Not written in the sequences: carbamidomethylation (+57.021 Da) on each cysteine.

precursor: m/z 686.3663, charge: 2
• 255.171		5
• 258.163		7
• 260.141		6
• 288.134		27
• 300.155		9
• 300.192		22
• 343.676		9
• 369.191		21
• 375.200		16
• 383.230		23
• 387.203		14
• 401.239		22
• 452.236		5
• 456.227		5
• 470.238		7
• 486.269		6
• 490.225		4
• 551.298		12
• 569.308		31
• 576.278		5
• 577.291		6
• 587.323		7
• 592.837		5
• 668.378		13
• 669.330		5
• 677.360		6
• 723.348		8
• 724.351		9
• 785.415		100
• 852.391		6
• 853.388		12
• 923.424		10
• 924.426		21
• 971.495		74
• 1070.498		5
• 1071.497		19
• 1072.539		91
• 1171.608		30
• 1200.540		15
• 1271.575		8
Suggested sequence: SIVTWVPVDEAR
Certainty: almost certain
Mods: none; Molecular formula: C62H98N16O19; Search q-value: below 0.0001; Protein: Type I restriction enzyme R protein N-terminal domain-containing protein (MXAN_6798, Q1CXF8); Residues: 350-361; Organism: Myxococcus xanthus; Precursor neutral mass: 1370.718 Da
Fragment annotation: 375.200: y3 +EAR | 490.225: y4 +D | 343.676: y6++ +PV | 785.415: y7 +V | 971.495: y8 +W | 1072.539: y9 +T | 1171.608: y10 +V | 300.192: b3 +SIV | 401.239: b4 +T | 587.323: b5 +W | 383.230: b4-H2O | 569.308: b5-H2O | 668.378: b6-H2O | 677.360: prec-H2O++ | 260.141: int(TW-CO) | 288.134: int(TW) | 369.191: int(VTW-H2O) | 387.203: int(VTW) | 486.269: int(VTWV)
Further peaks fit a co-eluting peptide: VAEFAEFNWEK, charge 2, m/z 685.32; its peaks: 300.155: b3 | 576.278: y4 | 723.348: y5 | 852.391: y6 | 923.424: y7 | 1070.498: y8

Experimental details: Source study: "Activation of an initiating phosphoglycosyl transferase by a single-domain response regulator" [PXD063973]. The origin of the sample is Myxococcus xanthus DK 1622. The sample: strain: DK1622 background; material: cells. The digesting enzyme was trypsin. Fragmentation: HCD; instrument: Orbitrap Exploris 480.